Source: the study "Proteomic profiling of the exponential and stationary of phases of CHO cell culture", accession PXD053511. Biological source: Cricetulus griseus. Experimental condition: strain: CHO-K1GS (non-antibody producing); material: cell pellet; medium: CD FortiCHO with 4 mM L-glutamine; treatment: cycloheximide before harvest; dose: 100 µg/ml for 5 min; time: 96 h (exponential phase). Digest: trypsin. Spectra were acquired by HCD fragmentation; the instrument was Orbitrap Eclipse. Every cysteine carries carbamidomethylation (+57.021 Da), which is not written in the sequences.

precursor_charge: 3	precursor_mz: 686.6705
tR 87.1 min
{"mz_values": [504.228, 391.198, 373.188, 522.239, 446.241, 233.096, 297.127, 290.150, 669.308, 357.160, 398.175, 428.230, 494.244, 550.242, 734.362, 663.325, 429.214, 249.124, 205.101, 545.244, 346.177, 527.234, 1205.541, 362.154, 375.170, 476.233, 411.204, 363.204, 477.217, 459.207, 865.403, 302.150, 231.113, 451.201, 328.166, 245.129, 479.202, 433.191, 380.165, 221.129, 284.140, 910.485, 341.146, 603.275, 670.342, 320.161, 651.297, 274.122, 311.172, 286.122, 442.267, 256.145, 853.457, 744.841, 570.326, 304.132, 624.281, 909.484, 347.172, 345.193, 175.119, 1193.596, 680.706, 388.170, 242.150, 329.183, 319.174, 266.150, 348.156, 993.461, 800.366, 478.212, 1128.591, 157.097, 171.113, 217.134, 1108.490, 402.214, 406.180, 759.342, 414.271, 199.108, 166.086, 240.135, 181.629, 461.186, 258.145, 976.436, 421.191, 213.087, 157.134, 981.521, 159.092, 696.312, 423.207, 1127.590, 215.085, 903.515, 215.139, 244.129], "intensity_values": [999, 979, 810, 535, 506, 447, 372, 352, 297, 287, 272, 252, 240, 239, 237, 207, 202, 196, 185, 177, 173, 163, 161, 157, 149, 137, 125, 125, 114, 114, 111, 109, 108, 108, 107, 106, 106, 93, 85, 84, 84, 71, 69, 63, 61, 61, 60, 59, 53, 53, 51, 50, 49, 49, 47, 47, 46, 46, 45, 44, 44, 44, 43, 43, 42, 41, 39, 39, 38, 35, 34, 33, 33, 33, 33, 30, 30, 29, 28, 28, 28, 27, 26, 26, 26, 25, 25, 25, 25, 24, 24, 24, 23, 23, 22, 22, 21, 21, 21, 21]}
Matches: {"GLSALQPWPDQMAIACGSR": "99%"}
Formula: C88H140N26O27S2
Precursor error: +3.6 ppm
Bonds covered: 16 of 18
Neutral mass: 2056.990 Da
Peak identities: 159.092 (imm. W); 171.113 (b2); 175.119 (y1); 240.135 (b3-H2O); 258.145 (b3); 311.172 (b4-H2O); 319.174 (y3); 329.183 (b4); 414.271 (a5); 442.267 (b5); 479.202 (y4); 550.242 (y5); 570.326 (b6); 603.275 (y11²⁺); 663.325 (y6); 696.312 (y12²⁺); 734.362 (y7); 744.841 (y13²⁺); 853.457 (b8); 865.403 (y8); 976.436 (y9-NH3); 993.461 (y9); 1108.490 (y10); 1193.596 (b11); 1205.541 (y11)